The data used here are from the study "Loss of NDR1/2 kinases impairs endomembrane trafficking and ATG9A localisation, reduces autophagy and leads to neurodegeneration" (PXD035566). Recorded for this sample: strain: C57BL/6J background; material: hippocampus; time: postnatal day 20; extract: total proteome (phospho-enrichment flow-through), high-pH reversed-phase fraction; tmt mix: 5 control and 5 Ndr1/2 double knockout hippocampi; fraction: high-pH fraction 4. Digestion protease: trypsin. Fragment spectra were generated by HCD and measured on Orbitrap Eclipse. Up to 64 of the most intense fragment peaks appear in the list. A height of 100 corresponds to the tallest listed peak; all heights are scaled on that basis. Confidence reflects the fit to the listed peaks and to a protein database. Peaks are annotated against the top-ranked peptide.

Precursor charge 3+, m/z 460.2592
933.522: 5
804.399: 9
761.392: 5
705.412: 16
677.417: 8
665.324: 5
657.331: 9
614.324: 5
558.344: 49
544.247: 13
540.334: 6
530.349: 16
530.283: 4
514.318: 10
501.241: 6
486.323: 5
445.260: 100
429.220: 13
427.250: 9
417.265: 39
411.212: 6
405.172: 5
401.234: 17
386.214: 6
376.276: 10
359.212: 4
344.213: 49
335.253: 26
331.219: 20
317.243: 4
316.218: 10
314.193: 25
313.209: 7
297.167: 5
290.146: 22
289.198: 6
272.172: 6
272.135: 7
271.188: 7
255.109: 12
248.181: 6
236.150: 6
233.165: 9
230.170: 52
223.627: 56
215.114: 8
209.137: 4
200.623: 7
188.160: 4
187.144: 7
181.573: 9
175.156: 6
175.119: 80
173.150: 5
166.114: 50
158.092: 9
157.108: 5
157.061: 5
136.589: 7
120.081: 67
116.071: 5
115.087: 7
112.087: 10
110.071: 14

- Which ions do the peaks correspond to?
  445.26 b2+, 175.12 y1+, 120.08 F immonium, 223.63 y3++, 230.17 whole tag, 166.11 y2++, 558.34 b3+, 344.21 b1+, 417.27 a2+, 314.19 y2-NH3+, 331.22 y2+, 705.41 b4+, 530.35 a3+, 544.25 y4-NH3+, 429.22 y3-NH3+, 112.09 R-NH3 immonium, 316.22 a1+, 427.25 b2-H2O+, 804.40 y6-NH3+, 158.09 y1-NH3+, 657.33 y5-NH3+, 215.11 y3-NH3++, 677.42 a4+, 313.21 y2-H2O+, 272.14 y4-H2O++, 540.33 b3-H2O+, 411.21 y6++, 157.11 y1-H2O+, 933.52 b6+

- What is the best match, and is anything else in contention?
  [TMT6plex]-NTLFIDDRR 0.99

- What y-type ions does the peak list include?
  y1, y2, y3 and y6.

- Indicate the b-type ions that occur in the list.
  b1, b2, b3, b4 and b6.

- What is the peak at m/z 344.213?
  The ion b1+ accounts for m/z 344.213: the first residue (N), charge 1+.

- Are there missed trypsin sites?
  The sequence shows 1: after R8.